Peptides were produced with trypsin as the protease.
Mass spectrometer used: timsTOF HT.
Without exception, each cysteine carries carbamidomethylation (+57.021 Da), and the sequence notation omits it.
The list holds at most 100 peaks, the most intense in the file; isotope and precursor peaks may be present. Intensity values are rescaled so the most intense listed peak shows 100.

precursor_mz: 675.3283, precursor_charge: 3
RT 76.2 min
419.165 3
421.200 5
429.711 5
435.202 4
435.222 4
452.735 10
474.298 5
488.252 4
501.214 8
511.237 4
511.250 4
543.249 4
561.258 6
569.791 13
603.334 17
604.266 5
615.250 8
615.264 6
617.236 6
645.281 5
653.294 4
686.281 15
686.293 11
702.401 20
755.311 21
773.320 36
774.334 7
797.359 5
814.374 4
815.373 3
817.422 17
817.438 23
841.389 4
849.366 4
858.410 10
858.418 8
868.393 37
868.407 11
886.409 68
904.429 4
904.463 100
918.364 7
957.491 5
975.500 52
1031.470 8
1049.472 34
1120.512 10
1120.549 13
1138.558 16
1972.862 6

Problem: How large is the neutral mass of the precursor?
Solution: Taking the proton mass 1.00728 off the m/z and then multiplying by 3 gives 2022.963 Da.

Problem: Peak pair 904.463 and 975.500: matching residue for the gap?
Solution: Between the peaks lies a gap of 71.037, matching alanine (A), for which the residue mass is 71.037.

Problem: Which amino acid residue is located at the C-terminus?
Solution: Lysine (K)

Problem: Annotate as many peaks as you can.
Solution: int. ASLY (435.22), y8 2+ (452.74), y4 (474.30), y9 2+ (488.25), b4 (501.21), y10 2+ (569.79), y5 (603.33), b11 2+ (604.27), b5 (615.25), b6 (686.29), y6 (702.40), b7-H2O (755.31), b7 (773.32), y7 (817.44), a8 (858.41), b8-H2O (868.39), b8 (886.41), y8 (904.46), y9-H2O (957.49), y9 (975.50), b9-H2O (1031.47), b9 (1049.47), b10 (1120.51), y10-H2O (1120.55), y10 (1138.56)

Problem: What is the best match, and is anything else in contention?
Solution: TDHFNASLYASDVEDVLK
Match probability: 0.99
Runners-up: none close

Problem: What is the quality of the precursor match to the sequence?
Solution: Calculated m/z 675.3251 implies an error of +4.7 ppm.

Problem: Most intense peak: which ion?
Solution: Ion y8 is the peak at m/z 904.463: the last 8 residues (SDVEDVLK), charge 1+.

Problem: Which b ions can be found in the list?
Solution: b4, b5, b6, b7, b8, b9, b10 and b11.

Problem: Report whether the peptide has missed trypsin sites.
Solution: No missed sites.